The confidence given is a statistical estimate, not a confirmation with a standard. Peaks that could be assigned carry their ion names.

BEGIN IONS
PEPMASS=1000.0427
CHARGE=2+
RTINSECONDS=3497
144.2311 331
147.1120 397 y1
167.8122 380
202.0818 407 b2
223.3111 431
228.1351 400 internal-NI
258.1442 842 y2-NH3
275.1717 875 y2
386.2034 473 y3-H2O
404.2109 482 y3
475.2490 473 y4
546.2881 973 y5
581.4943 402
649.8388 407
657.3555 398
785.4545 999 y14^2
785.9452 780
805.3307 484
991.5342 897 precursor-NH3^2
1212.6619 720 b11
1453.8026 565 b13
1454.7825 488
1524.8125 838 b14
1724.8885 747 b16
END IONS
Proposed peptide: SNIDALLSRLEQIAAEQK (90%)
Mass error: -1.9 ppm; Explained intensity: 71%; Bonds covered: 8 of 17; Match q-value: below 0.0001

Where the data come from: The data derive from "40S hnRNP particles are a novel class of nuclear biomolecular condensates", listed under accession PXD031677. Material from Homo sapiens was analysed. The study purifies native 40S hnRNP particles from human cells and defines their protein composition by label-free quantitative mass spectrometry. It also analyses the hnRNP C-3xFLAG interactome by immunoprecipitation with and without RNase A treatment. Proteolytic enzyme: trypsin.